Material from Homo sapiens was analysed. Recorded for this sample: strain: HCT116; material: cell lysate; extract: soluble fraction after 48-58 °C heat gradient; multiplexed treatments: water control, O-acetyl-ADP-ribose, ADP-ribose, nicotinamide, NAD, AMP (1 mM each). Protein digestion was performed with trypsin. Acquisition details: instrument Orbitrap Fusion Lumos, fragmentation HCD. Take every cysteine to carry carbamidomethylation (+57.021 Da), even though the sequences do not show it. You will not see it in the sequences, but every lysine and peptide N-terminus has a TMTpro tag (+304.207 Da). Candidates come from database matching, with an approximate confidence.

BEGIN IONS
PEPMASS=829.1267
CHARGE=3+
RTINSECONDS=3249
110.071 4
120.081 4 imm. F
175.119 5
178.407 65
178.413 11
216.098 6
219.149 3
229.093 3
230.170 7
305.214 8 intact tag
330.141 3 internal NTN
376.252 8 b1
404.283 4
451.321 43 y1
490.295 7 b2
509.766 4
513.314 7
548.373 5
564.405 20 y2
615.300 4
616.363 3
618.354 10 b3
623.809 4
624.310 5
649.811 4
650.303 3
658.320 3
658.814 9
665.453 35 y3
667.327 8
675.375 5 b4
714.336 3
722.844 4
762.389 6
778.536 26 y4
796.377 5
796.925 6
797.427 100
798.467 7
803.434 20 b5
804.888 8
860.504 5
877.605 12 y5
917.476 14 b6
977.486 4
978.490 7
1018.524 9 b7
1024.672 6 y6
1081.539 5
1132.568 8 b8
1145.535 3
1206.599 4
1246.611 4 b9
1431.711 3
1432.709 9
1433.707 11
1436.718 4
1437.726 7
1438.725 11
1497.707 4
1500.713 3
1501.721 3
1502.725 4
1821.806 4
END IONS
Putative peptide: ANQGQNTNNSQFVITLK
Probability: 99%
PTMs: only the fixed ones; Elemental formula: C95[13C]14H179N27[15N]4O34; Theoretical neutral mass: 2484.3582 Da; Error: +0.0 ppm; Intensity explained: 38%; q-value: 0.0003; From protein: E3 SUMO-protein ligase RanBP2 (RANBP2, P49792); Position in protein: 3161-3177; Species: Homo sapiens; Cleavage: one end was not made by the enzyme; Order not shown by the fragments: S10-Q11